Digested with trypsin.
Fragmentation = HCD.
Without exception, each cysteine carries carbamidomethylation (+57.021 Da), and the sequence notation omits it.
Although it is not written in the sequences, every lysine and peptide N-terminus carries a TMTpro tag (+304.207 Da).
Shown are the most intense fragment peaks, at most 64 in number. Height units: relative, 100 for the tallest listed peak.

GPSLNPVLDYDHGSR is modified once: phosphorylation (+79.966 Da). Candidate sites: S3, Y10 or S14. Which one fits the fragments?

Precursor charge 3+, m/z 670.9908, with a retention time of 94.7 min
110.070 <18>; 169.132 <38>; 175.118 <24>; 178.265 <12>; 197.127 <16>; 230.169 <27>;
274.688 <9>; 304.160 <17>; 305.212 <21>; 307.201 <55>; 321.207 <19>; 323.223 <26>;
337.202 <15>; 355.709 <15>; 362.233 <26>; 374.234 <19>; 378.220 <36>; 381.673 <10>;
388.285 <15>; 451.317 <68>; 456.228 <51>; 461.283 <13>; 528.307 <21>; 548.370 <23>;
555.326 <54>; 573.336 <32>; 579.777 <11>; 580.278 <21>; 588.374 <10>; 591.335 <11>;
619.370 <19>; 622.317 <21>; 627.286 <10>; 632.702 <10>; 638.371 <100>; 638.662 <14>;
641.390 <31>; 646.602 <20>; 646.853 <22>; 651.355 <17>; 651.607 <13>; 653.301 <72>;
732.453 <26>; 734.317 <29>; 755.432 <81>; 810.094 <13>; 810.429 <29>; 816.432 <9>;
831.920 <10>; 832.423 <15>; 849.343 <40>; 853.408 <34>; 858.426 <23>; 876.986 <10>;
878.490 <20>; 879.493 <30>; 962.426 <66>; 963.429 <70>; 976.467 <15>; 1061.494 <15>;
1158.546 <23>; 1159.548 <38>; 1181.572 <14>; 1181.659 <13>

The modified site is S3, giving GPS[Phospho]LNPVLDYDHGSR. S3 fits y7 at 849.343, b5 at 853.408 and y8 at 962.426; the alternative, Y10, fails to. With the modification on S3 there is a fit to y4 at 456.228, y7 at 849.343 and y8 at 962.426; with it on S14 there is not.

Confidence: very high
Fragment ions:
755.432	b5-H3PO4
963.429	y8 M+1
962.426	y8
456.228	y4
849.343	y7
853.408	b5
641.390	b4-H3PO4
734.317	y6
362.233	b1
175.118	y1
1158.546	y10
528.307	b3-H3PO4
305.212	intact tag
110.070	imm. H
1061.494	y9
579.777	y10²⁺